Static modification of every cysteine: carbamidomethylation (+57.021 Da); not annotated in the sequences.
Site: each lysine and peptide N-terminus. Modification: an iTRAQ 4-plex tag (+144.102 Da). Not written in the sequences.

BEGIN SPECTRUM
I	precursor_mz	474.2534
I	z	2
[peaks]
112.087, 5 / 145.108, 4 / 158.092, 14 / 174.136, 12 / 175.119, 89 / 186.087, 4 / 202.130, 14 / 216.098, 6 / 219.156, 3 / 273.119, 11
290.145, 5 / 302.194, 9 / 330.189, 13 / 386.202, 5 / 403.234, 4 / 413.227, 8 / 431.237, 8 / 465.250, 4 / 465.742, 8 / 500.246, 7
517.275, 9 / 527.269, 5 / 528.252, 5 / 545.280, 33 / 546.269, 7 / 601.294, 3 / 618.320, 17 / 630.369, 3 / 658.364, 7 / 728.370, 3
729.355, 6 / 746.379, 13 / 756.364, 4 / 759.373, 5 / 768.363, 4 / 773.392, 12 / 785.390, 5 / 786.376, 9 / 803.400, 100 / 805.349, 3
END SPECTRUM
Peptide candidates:
1) GQTNLDR 0.99
Monoisotopic mass: 946.4954 Da; Cleavages seen: 6 of 6; Protein match: Dipeptidase 3 (Dpep3, Q9DA79); Measured neutral mass: 946.492 Da; Stretches of unproven order: none
Peak assignments: imm R-17 at 112.087, whole tag at 145.108, y1-17 at 158.092, a1 at 174.136, y1 at 175.119, b1 at 202.130, internal TN at 216.098, y2-17 at 273.119, y2 at 290.145, a2 at 302.194, b2 at 330.189, y3-17 at 386.202, y3 at 403.234, b3-18 at 413.227, b3 at 431.237, precursor-18^2+ at 465.250, precursor-17^2+ at 465.742, y4-17 at 500.246, y4 at 517.275, b4-18 at 527.269, b4-17 at 528.252, b4 at 545.280, y5-17 at 601.294, y5 at 618.320, a5 at 630.369, b5 at 658.364, y6-18 at 728.370, y6-17 at 729.355, y6 at 746.379, b6-17 at 756.364, b6 at 773.392

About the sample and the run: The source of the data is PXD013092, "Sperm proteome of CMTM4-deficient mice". Sample species: Mus musculus. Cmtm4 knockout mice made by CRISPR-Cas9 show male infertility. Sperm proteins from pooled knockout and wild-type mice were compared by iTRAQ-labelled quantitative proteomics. Proteolytic enzyme: trypsin. Note that the instrument was Q Exactive.